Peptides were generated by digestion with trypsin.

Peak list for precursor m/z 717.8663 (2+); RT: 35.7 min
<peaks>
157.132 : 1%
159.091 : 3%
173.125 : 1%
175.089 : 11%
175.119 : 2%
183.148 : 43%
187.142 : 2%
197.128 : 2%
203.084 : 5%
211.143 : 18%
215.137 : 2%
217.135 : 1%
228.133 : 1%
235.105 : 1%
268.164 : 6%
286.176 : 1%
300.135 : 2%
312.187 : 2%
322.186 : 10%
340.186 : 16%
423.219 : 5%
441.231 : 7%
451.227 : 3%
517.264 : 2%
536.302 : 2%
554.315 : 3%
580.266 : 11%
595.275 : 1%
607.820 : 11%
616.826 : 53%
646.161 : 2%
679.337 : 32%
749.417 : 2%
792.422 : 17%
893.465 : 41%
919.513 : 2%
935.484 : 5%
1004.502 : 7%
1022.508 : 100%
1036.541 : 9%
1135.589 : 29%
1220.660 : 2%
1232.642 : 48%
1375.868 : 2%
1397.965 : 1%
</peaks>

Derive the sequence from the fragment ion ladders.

The neutral mass calculated from the precursor m/z 717.8663 and charge 2+ is 1433.718 Da.

y fragments, read from the C-terminus, starting with one water and one proton (19.018):
y1 175.119: +156.101 = R
y2 322.186: +147.067 = F
y3 451.227: +129.041 = E
y4 580.266: +129.039 = E
y5 679.337: +99.071 = V
y6 792.422: +113.085 = L/I
y7 893.465: +101.043 = T
y8 1022.508: +129.043 = E
y9 1135.589: +113.081 = L/I
y10 1232.642: +97.053 = P
End of the y ladder to MH+: 202.08 = a gap that may be A + M, or C + V, or T + T (this step gives no order)

The b ladder begins at 1.007 (a proton) and is read from the N-terminus:
b2 203.084: +202.077 = a gap that may be A + M, or C + V, or D + S, or T + T (this step gives no order)
b3 300.135: +97.051 = P

Together the steps give [202.077]PLETLVEEFR, with each open stretch written as its mass. L stands for leucine or isoleucine, which have the same mass.

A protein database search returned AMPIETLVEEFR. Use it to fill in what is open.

AM accounts for the 202.077 gap (calc. 202.078).
Whole peptide: calculated 1433.722 Da, measured 1433.718.

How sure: 99%
Fragment annotation:
y1	175.119
y2	322.186
y3	451.227
y4	580.266
y5	679.337
y6	792.422
y7	893.465
y8	1022.508
y9	1135.589
y10	1232.642
y10(2+)	616.826
b2	203.084
b3	300.135
y8-18	1004.502
y10-18(2+)	607.820
a2	175.089
internal PI-28	183.148
internal TL-28	187.142
internal TL-18	197.128
internal PI	211.143
internal TL	215.137
internal PIE	340.186
internal PIET	441.231
internal PIETL	554.315